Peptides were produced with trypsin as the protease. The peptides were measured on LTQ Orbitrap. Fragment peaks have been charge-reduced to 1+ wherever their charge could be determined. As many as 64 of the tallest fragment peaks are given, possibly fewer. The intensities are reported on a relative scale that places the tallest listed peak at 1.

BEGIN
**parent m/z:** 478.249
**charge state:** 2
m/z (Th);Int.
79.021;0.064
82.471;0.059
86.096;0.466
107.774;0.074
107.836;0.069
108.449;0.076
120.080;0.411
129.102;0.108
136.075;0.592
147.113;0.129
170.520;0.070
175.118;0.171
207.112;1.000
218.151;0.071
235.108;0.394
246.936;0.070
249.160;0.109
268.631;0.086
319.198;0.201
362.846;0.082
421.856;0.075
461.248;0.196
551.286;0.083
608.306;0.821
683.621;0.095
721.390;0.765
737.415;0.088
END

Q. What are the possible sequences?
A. AYIGTMTAK
Match confidence: confident
Alternatives: n/a

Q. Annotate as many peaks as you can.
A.
ion	m/z
Imm-L/I	86.096
y1-H2O	129.102
Imm-Y	136.075
y1	147.113
a2	207.112
y2	218.151
b2	235.108
y3	319.198
y5	551.286
y6	608.306
y7	721.390

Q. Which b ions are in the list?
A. b2.

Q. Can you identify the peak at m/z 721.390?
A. m/z 721.390 is labelled y7, which refers to the last 7 residues (IGTMTAK), charge 1+.